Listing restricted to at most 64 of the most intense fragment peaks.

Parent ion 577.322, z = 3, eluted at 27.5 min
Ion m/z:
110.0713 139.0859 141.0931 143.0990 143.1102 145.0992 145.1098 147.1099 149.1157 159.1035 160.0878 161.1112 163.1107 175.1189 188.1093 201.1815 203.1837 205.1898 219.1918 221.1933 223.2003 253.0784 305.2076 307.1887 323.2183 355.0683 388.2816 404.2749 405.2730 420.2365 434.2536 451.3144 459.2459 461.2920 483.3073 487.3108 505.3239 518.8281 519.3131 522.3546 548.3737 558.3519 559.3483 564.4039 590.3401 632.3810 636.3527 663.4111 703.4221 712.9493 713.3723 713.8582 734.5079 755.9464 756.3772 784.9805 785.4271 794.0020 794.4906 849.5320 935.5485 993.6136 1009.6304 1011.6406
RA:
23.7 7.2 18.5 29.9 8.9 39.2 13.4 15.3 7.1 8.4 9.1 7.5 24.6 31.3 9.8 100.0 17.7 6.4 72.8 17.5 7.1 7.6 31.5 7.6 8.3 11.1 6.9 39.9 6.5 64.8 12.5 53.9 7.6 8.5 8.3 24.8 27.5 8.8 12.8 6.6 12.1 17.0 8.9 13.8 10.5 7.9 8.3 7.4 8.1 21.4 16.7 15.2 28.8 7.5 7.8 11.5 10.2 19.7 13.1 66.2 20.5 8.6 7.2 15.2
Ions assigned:
mz,ion
175.1189,y1+ +R
459.2459,y3+ +FH
434.2536,b1+ +(+304.21)-E
636.3527,b5++
849.5320,b2-NH3+
110.0713,immonium H
Interpretation: (+304.21)-EK(+304.21)FEEFHR
Confidence in the match: 90%
Lower-ranked matches: nothing close
Explained intensity: 13% | Bond coverage: 3 of 7 | Source protein: Diaphanous (C7M84_000629, A0A3R7MEU9) | Location: 933-940 | Protein's organism: Penaeus vannamei | Precursor neutral mass: 1728.944 Da | Stretches of unproven order: K2-E5, F6-H7

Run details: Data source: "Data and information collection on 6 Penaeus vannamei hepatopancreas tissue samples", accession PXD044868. The sample derives from Penaeus vannamei. Sample details: material: hepatopancreas; treatment: white spot syndrome virus infection; time: 12 h post infection. The proteins underwent trypsin digestion. Spectra from Q Exactive HF.